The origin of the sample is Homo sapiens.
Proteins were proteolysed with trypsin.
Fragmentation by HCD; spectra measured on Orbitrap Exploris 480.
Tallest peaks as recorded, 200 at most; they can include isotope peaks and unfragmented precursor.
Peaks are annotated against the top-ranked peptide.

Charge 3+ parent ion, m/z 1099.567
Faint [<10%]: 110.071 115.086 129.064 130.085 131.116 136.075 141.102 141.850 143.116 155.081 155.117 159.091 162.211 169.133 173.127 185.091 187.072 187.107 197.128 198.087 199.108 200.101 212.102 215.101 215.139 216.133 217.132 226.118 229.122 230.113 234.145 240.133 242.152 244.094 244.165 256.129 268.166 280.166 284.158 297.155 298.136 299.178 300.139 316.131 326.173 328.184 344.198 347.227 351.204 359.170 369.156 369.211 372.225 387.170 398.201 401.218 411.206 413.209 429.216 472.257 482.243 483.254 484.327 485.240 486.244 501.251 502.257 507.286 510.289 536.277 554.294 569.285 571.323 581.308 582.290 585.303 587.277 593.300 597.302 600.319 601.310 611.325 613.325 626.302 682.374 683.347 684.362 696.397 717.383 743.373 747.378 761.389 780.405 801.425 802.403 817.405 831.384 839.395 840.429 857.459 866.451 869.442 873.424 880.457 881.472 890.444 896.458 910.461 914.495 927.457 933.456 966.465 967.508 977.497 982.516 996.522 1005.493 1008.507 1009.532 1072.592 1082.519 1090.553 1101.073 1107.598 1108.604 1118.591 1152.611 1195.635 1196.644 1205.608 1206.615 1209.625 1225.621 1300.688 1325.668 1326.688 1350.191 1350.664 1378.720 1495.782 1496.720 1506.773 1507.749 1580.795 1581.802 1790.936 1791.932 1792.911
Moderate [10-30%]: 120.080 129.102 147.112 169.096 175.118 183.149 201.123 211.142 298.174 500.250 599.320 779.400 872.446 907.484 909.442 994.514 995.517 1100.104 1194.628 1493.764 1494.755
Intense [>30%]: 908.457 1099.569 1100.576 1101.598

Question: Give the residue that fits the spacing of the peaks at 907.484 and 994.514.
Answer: A difference of 87.030 is observed; it matches serine (S), residue mass 87.032.

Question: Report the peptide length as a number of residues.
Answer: Peptide length = 34 residues.

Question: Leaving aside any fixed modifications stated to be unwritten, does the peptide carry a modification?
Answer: None to report.

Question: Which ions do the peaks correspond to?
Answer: 147.112 y1, 234.145 y2, 347.227 y3, 510.289 y4, 682.374 y6, 907.484 y8, 994.514 y9, 1107.598 y10, 1194.628 y11, 1325.668 y12, 1493.764 y14, 747.378 y14++, 1580.795 y15, 1790.936 y17, 316.131 b3, 429.216 b4, 500.250 b5, 599.320 b6, 1152.611 b13, 1209.625 b14, 1506.773 b17, 129.102 y1-H2O, 130.085 y1-NH3, 216.133 y2-H2O, 890.444 y8-NH3, 977.497 y9-NH3, 411.206 b4-H2O, 482.243 b5-H2O, 581.308 b6-H2O, 401.218 a4, 472.257 a5, 571.323 a6, 1099.569 prec+++, 226.118 int AGP, 256.129 int SPA, 268.166 int AVP, 280.166 int PLS-H2O, 297.155 int PQA, 298.136 int PAE, 298.174 int PLS, 300.139 int PAM, 369.211 int PGLT, 387.170 int SPAM, 398.201 int PQAT, 483.254 int PGLTGG, 597.302 int PLSPAM, 136.075 Y immonium, 299.178 int PLS iso1, 501.251 b5 iso1, 502.257 b5 iso2, 600.319 b6 iso1, 995.517 y9 iso1, 996.522 y9 iso2, 1108.604 y10 iso1, 1195.635 y11 iso1, 1196.644 y11 iso2, 1494.755 y14 iso1, 1581.802 y15 iso1, 1791.932 y17 iso1

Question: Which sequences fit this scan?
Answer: PMSLAVPGLTGGAGPAEPLSPAMSISPQATYLSK (prob. 99%)